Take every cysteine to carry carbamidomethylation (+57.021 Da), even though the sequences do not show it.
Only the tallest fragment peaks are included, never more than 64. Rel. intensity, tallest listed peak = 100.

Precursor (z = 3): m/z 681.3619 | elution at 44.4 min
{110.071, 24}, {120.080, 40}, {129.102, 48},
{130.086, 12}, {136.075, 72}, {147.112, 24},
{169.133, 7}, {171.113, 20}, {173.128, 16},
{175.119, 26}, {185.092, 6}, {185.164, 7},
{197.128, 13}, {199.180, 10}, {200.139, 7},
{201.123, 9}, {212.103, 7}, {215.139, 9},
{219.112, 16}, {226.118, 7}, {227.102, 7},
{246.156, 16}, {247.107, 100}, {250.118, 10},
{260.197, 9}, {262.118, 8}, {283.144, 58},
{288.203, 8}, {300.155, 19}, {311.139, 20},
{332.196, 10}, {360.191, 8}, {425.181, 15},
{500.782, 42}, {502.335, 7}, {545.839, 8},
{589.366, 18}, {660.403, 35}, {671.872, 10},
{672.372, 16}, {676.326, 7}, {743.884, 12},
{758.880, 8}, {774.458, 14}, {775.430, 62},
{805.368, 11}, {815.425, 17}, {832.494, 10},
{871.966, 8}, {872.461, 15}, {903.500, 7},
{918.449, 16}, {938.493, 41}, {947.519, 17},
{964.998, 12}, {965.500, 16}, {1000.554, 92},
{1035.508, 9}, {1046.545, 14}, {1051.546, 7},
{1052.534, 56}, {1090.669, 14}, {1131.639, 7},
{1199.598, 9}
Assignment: IGEIIENNIKLELSDDAR
Confidence: secure
Modified residues: none
Chemical formula: C87H148N24O32
Monoisotopic mass: 2041.0691 Da
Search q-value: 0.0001
Interpreted peaks: 171.113 (b2), 175.119 (y1), 246.156 (y2), 300.155 (b3), 676.326 (y6), 758.880 (y13^2+), 775.430 (b14-17^2+), 805.368 (y7), 815.425 (y14^2+), 871.966 (y15^2+), 872.461 (y15^2+ isotope), 918.449 (y8), 964.998 (y17^2+), 965.500 (y17^2+ isotope), 1046.545 (y9)

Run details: In terms of species, the sample is from Prevotella intermedia ATCC 25611 = DSM 20706. Recorded for this sample: strain: ATCC 25611; medium: brain-heart infusion and tryptic soy broth with hemin, vitamin K and cysteine; time: 24 h growth. Peptides were produced with trypsin as the protease. Acquisition instrument: Orbitrap Fusion Lumos.